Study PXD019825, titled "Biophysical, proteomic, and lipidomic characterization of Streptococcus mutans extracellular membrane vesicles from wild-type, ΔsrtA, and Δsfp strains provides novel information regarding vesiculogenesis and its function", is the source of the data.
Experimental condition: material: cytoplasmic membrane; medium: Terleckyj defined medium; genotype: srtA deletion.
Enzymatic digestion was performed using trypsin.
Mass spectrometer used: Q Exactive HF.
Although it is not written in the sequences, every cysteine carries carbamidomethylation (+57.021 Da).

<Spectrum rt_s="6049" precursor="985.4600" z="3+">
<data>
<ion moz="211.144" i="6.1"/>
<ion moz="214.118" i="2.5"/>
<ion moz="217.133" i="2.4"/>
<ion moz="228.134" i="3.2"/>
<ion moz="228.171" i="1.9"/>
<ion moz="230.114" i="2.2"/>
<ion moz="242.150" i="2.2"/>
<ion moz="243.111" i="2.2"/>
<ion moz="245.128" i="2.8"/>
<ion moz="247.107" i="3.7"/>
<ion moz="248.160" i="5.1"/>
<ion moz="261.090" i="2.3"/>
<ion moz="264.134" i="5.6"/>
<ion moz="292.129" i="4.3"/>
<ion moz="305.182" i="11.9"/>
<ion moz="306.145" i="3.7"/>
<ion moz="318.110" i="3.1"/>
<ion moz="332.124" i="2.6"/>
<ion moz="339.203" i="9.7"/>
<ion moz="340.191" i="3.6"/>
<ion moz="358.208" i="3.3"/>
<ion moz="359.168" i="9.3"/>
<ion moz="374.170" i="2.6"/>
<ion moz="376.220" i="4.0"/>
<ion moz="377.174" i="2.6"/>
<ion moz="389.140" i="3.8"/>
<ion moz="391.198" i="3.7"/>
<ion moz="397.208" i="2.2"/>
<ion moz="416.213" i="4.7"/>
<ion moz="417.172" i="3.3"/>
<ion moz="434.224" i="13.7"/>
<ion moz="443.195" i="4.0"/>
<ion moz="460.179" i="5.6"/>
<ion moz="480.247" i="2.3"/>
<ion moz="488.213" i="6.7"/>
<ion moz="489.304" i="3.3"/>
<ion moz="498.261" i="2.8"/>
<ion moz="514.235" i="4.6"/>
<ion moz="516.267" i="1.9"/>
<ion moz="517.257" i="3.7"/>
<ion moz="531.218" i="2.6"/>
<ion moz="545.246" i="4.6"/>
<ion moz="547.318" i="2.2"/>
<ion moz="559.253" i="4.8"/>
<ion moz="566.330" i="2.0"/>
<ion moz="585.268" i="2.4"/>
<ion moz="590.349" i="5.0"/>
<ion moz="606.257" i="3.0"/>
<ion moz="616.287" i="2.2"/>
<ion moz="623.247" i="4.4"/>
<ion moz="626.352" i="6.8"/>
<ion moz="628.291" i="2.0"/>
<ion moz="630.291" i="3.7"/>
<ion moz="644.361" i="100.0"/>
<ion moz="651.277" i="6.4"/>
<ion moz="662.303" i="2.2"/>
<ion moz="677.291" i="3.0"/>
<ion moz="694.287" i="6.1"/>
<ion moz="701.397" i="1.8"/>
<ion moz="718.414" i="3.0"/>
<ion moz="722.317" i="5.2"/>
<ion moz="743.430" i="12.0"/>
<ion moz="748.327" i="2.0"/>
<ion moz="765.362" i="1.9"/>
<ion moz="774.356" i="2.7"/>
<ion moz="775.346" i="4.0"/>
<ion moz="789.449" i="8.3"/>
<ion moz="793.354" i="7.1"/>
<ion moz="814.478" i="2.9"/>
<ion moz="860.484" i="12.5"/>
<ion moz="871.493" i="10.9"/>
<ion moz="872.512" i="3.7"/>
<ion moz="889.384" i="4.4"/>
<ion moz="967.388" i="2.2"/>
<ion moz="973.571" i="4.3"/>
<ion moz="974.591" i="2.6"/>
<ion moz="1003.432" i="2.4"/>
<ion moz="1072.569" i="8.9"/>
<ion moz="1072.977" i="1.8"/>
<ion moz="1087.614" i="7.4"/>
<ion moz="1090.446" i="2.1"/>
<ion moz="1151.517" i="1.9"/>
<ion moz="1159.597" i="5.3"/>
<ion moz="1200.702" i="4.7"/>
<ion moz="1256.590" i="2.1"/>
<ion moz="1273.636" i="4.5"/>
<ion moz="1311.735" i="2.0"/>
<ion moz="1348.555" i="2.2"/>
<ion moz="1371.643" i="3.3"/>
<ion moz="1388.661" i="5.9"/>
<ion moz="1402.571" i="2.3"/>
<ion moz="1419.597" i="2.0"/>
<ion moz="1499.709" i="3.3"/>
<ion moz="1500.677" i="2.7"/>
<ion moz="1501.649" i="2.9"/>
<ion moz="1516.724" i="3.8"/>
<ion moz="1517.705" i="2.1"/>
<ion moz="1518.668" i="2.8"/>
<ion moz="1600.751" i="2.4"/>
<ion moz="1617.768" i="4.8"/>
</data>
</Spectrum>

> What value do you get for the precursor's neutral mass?
2953.358 Da [(m/z − 1.00728) × 3].

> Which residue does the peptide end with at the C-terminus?
Lysine, written K.

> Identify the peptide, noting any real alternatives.
1) VGMEAAYAPFNWTQDNSSNGAVPIEGTK: very high, 99%

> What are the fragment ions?
644.36 is y6; 434.22 is y4; 743.43 is y7; 305.18 is y3; 871.49 is y9; 359.17 is int(PFN); 1072.57 is y11; 793.35 is b8; 626.35 is y6-H2O; 488.21 is b5; 211.14 is int(PI); 1388.66 is y14; 1159.60 is y12; 722.32 is b7; 248.16 is y2; 1617.77 is y16; 559.25 is b6; 416.21 is y4-H2O; 545.25 is int(PFNW); 1273.64 is y13; 775.35 is b8-H2O; 1516.72 is y15; 306.15 is int(AAY); 1499.71 is y15-NH3; 1371.64 is y14-NH3; 228.13 is int(GAV); 318.11 is int(GME); 245.13 is int(PF); 774.36 is int(PFNWTQ); 531.22 is int(WTQD); 332.12 is int(MEA); 1600.75 is y16-NH3; 217.13 is int(PF-CO); 261.09 is int(ME); 230.11 is int(TQ); 397.21 is int(PIEG); 1151.52 is b11; 765.36 is a8
Probable second peptide in the scan: QYVNYMNAQLGIHQTYNTATSPLQLNLAAQTIQTK (4+, m/z 985.00): 292.13 is b2; 376.22 is y3; 391.20 is b3; 489.30 is y4; 590.35 is y5; 718.41 is y6; 789.45 is y7; 860.48 is y8; 973.57 is y9; 1087.61 is y10